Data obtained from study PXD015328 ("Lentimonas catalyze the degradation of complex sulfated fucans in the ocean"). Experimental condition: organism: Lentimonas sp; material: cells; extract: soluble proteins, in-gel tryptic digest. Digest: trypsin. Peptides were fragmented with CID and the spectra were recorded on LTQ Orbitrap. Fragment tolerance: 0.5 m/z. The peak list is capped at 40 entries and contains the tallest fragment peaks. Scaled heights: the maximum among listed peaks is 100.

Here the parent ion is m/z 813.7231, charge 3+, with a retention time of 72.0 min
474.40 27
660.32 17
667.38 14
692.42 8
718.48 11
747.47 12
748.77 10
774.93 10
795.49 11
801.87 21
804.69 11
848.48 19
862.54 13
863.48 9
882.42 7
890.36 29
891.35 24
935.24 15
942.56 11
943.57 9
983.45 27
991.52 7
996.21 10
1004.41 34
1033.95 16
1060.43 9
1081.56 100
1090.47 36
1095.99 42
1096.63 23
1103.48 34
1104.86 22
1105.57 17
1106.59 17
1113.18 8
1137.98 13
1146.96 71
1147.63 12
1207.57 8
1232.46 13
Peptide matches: {"MVAEDPTFIVETDEDSGETILK": "very strong"}
Theoretical neutral mass: 2438.1411 Da; Intensity explained: 69%; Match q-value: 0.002; Neutral mass: 2438.147 Da
Annotation: y4 474.40, y6 660.32, b12++ 667.38, y13++ 718.48, y7 747.47, y14++ 774.93, y15++ 848.48, y8 862.54, y8 isotope 863.48, b18++ 983.45, y9 991.52, b9 1004.41, b19++ 1033.95, b20-H2O++ 1081.56, b20++ 1090.47, y20-H2O++ 1095.99, b10 1103.48, y20++ 1104.86, b21-H2O++ 1137.98, b21++ 1146.96, y11 1207.57, b11 1232.46